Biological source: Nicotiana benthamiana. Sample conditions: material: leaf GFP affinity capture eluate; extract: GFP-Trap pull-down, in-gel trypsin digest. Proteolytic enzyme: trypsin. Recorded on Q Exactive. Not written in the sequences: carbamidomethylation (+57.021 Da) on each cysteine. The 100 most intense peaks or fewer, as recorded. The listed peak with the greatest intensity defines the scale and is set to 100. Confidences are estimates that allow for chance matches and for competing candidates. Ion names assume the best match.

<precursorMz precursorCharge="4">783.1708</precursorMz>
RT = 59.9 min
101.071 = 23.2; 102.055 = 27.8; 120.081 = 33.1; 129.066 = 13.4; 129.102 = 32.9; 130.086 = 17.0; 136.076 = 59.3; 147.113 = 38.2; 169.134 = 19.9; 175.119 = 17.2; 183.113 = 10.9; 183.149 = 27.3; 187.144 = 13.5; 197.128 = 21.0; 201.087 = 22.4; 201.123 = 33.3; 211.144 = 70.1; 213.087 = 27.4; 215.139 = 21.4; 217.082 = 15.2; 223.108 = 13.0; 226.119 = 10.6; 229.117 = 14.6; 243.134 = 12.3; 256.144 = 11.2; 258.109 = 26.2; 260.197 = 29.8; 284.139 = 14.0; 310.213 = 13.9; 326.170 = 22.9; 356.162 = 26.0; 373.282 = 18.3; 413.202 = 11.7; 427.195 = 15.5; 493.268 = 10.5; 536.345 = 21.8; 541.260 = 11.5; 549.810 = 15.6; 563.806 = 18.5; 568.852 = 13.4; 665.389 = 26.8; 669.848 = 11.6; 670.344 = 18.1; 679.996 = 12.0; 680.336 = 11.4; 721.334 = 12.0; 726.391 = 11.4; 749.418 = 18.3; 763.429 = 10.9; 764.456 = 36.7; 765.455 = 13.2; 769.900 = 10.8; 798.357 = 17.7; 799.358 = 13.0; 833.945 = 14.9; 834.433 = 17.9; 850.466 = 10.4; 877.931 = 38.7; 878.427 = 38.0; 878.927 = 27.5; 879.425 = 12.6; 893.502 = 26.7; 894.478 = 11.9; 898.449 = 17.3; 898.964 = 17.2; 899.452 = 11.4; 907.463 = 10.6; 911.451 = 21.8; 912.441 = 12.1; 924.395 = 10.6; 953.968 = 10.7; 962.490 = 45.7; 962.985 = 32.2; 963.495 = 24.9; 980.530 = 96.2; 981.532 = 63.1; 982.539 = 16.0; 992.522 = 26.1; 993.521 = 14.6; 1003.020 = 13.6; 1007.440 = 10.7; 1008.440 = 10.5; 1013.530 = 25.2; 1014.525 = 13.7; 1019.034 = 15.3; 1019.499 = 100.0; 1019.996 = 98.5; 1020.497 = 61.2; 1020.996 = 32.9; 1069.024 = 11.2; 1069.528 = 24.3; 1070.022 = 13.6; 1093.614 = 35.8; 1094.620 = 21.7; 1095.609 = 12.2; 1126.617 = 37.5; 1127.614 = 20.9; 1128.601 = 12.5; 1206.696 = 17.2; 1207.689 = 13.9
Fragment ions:
147.113 y1
260.197 y2
373.282 y3
187.144 y3 2+
536.345 y4
665.389 y5
764.456 y6
893.502 y7
980.530 y8
1093.614 y9
1206.696 y10
129.102 b2 2+
763.429 b6
850.466 b7
1013.530 b8
1126.617 b9
563.806 b9 2+
669.848 b11 2+
726.391 b12 2+
769.900 b13 2+
833.945 b14 2+
898.449 b15 2+
962.490 b16 2+
1019.034 b17 2+
130.086 y1-NH3
326.170 int LPD
413.202 int PDLS
541.260 int PDLSQ
101.071 immonium Q
102.055 immonium E
136.076 immonium Y
670.344 b11 2+ isotope
765.455 y6 isotope
962.985 b16 2+ isotope
963.495 b16 2+ 2nd isotope
981.532 y8 isotope
982.539 y8 2nd isotope
1014.525 b8 isotope
1094.620 y9 isotope
1127.614 b9 isotope
Candidate peptides:
  KKYETLSYLPDLSQEQLLSEVEYLLK | near certain, 99%
Theoretical neutral mass: 3128.6533 Da
Error: +0.3 ppm
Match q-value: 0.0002
Precursor neutral mass: 3128.654 Da
Order not fixed by the main ion series: Y3-L6, P10-D11